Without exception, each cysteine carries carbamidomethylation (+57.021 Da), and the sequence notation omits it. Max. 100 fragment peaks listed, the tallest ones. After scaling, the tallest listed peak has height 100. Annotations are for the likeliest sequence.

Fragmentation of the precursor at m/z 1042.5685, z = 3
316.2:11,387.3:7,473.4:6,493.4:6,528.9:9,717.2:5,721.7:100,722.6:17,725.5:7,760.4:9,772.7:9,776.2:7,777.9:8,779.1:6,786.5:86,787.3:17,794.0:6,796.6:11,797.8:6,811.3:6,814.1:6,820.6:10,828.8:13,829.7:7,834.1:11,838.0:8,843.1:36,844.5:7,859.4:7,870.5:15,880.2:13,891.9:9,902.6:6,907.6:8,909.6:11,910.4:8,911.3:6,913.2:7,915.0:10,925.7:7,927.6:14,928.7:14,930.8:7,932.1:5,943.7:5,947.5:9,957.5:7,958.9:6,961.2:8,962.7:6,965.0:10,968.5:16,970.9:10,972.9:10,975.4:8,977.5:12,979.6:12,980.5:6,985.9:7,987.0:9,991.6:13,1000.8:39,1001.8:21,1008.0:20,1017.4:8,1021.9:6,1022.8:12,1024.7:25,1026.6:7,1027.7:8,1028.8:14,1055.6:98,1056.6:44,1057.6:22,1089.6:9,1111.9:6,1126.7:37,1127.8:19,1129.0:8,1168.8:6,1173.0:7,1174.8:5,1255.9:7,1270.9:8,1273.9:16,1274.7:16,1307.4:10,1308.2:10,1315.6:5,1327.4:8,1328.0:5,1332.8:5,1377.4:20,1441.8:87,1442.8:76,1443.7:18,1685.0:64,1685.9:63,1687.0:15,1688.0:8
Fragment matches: 473.4 y4 | 786.5 y7 | 1055.6 y10 | 1126.7 y11 | 1441.8 y14 | 721.7 y14++ | 725.5 b6 | 796.6 b7 | 925.7 b8 | 1685.0 b14 | 891.9 b15++ | 1000.8 b17++ | 1270.9 b23++ | 1327.4 b24++ | 907.6 b8-H2O | 991.6 b17-H2O++ | 797.8 b7 isotope | 1056.6 y10 isotope | 1127.8 y11 isotope | 1685.9 b14 isotope
Proposed sequence: IIQQIEAEQM(ox)NKEIPAFAPGDTVIVQVK
Probability: 50%
Alternative assignments: IIQQLEAEQM(ox)NKEIPAFAPGDTVIVQVK (prob. 50%)
Precursor neutral mass: 3124.684 Da

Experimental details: Sample details: organism: Azotobacter chroococcum; strain: NCIMB 8003; material: cells. Proteins were digested with trypsin. Note that the data were acquired on Orbitrap Fusion with CID fragmentation. MS2 resolution: low (0.5 m/z tolerance).